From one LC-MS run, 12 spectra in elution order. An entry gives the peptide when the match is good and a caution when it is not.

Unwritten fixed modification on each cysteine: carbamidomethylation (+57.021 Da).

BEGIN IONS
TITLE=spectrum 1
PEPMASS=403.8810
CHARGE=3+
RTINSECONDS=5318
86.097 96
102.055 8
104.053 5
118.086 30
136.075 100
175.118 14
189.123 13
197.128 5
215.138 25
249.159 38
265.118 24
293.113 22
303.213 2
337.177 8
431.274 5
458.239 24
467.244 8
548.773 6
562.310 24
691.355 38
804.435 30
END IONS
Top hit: LYELEMQKR
Reliability: 0.99
Assigned peaks: 86.097 = Imm-L/I | 102.055 = Imm-E | 104.053 = Imm-M | 136.075 = Imm-Y | 175.118 = y1+ | 249.159 = a2+ | 265.118 = int. YE-CO | 293.113 = int. YE | 303.213 = y2+ | 337.177 = y5-H2O++ | 431.274 = y3+ | 458.239 = y7-H2O++ | 467.244 = y7++ | 548.773 = y8++ | 562.310 = y4+ | 691.355 = y5+ | 804.435 = y6+

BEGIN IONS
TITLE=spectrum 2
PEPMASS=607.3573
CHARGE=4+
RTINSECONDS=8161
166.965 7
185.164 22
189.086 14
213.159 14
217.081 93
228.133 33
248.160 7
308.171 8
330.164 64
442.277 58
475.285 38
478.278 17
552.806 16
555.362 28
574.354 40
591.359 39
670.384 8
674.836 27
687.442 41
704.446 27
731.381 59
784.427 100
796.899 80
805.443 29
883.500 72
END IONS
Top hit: LGHAVILLGSEHEGKVVLVAGVTK
Reliability: 0.90
Assigned peaks: 228.133 = int. VAG | 248.160 = y2+ | 308.171 = b3+ | 475.285 = y5+ | 478.278 = b5+ | 574.354 = y6+ | 591.359 = b6+ | 687.442 = y7+ | 704.446 = b7+ | 805.443 = y16++

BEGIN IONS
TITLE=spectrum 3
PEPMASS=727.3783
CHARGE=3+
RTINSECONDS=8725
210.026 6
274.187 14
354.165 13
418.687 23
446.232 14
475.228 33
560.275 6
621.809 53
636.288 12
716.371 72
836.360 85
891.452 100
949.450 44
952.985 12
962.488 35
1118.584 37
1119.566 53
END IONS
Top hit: HAGNNAAAELLGVAPTAYSQPK
Reliability: 0.90
Assigned peaks: 354.165 = b8++ | 418.687 = b9++ | 446.232 = y8++ | 475.228 = b10++ | 560.275 = b12++ | 636.288 = b7+ | 836.360 = b9+ | 891.452 = y8+ | 949.450 = b10+ | 962.488 = y9+ | 1118.584 = y11+ | 1119.566 = b12+

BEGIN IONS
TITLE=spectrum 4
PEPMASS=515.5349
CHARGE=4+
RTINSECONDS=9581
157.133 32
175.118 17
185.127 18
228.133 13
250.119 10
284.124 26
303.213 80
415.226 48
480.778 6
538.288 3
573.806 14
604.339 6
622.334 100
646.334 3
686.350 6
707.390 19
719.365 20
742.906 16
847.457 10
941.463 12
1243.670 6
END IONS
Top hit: ALLNYAGLPADLKDSVDKR
Reliability: 0.99
Assigned peaks: 157.133 = a2+ | 175.118 = y1+ | 185.127 = b2+ | 228.133 = int. LN | 284.124 = int. PAD | 303.213 = y2+ | 415.226 = y11+++ | 480.778 = y8++ | 538.288 = y9++ | 573.806 = y10++ | 604.339 = y5+ | 622.334 = y11++ | 686.350 = b7-NH3+ | 707.390 = y13++ | 719.365 = y6+ | 742.906 = y14++ | 847.457 = y7+ | 1243.670 = y11+

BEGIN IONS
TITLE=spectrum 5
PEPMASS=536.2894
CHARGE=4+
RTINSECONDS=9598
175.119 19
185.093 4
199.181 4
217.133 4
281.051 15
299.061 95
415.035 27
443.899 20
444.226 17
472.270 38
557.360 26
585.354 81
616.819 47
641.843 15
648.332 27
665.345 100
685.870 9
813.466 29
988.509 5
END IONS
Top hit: RAIMLIDPPFEQADELKR
Reliability: 0.90
Assigned peaks: 175.119 = y1+ | 443.899 = y11+++ | 472.270 = b4+ | 557.360 = a5+ | 585.354 = b5+ | 616.819 = y10++ | 665.345 = y11++ | 813.466 = b7+ | 988.509 = y8+

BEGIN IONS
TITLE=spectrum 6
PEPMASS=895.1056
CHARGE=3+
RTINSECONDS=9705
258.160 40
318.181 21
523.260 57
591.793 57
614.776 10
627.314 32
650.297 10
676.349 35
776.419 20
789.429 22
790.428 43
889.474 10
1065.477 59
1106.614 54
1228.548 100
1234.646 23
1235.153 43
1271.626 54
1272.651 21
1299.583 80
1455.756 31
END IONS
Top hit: WVEADRTLAASALAYCEGKESLDK
Reliability: 0.60
Assigned peaks: 258.160 = a2+ | 591.793 = b11-H2O++ | 614.776 = y10++ | 627.314 = b12-H2O++ | 650.297 = y11++ | 776.419 = y7+ | 1065.477 = y9+ | 1228.548 = y10+ | 1271.626 = b12+ | 1299.583 = y11+ | 1455.756 = b14+

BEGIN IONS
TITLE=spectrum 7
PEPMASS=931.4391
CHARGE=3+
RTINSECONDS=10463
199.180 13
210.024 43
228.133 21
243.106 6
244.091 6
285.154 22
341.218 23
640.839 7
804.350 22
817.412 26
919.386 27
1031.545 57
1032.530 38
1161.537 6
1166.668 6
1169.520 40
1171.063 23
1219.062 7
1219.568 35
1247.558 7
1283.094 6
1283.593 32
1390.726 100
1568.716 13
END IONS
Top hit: INGAVGNYNAHLSAYSQIDWEENAR
Reliability: 0.90
Assigned peaks: 228.133 = b2+ | 243.106 = int. NGA | 285.154 = b3+ | 804.350 = y6+ | 919.386 = y7+ | 1169.520 = y20++ | 1219.062 = y21++ | 1247.558 = y10+ | 1283.094 = y23++
Probably mixed in: LINEPYVTISDNLNVR [z=2] - 341.218 = b3+ | 817.412 = y7+ | 1031.545 = y9+ | 1390.726 = y12+

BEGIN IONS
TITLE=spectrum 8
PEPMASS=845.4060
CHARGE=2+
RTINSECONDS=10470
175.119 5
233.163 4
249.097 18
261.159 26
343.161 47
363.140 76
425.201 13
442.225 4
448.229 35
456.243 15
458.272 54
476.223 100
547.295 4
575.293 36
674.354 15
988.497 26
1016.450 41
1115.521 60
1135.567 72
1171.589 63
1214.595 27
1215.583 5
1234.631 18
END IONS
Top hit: (-17.03)-QHNLVVFSDEIYDK
Reliability: 0.90
Assigned peaks: 249.097 = b2+ | 363.140 = b3+ | 425.201 = y3+ | 448.229 = a4+ | 476.223 = b4+ | 547.295 = a5+ | 575.293 = b5+ | 674.354 = b6+ | 1016.450 = y8+ | 1115.521 = y9+ | 1214.595 = y10+

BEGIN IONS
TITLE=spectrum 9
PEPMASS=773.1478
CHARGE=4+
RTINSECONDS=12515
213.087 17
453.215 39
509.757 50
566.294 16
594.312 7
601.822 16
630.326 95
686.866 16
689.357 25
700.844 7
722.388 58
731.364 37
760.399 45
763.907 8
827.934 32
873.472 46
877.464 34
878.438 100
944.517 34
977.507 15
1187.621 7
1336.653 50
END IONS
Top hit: SKQPDRLFSQPLEQVPDFVFNEDVVR
Reliability: 0.90
Assigned peaks: 594.312 = b10++ | 731.364 = y6+ | 763.907 = b13++ | 827.934 = b14++ | 877.464 = b15++ | 878.438 = y7+ | 977.507 = y8+ | 1187.621 = b10+ | 1336.653 = y11+

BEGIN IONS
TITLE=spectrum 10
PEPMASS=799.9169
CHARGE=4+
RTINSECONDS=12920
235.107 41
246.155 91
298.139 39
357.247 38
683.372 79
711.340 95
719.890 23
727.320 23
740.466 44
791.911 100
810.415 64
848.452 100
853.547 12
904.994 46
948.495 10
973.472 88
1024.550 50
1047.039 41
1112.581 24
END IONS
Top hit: GRSELDRVVDIDGGLLLSGGTLYVSTYQGR
Reliability: 0.60
Assigned peaks: 711.340 = y6+ | 791.911 = b15++ | 810.415 = y7+ | 848.452 = b16++ | 904.994 = b17++ | 973.472 = y8+

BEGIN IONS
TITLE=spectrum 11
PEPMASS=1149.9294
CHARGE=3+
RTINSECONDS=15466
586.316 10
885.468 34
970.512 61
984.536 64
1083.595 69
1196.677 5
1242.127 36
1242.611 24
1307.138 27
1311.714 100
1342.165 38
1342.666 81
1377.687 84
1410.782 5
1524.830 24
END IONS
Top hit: M(+15.99)AEALNAIRPTLSYGDFGNVDIVVEAVVENPK
Reliability: 0.85
Assigned peaks: 586.316 = y5+ | 885.468 = y8+ | 984.536 = y9+ | 1083.595 = y10+ | 1196.677 = y11+ | 1311.714 = y12+ | 1410.782 = y13+ | 1524.830 = y14+

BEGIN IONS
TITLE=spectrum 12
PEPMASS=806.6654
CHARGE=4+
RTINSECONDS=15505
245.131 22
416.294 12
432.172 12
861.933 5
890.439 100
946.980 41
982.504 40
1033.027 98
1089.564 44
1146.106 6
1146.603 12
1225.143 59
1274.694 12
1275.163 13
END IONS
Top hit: MISSQEVGTLITALGCGIGREEYNIDKLR
Reliability: 0.90
Assigned peaks: 245.131 = b2+ | 416.294 = y3+ | 432.172 = int. SSQE | 861.933 = y14++ | 890.439 = y15++ | 946.980 = y16++ | 982.504 = y17++ | 1033.027 = y18++ | 1089.564 = y19++ | 1146.106 = y20++ | 1146.603 = y20++ M+1 | 1225.143 = y22++ | 1274.694 = y23++

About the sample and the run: The sample under study is from Pseudomonas putida KT2440. Sample conditions: strain: PaW85 (KT2440 isogenic); material: whole cells; genotype: rluA deletion; medium: M9 glucose + casamino acids; time: mid-log phase. Digestion enzyme: trypsin. Spectra were acquired on LTQ Orbitrap XL.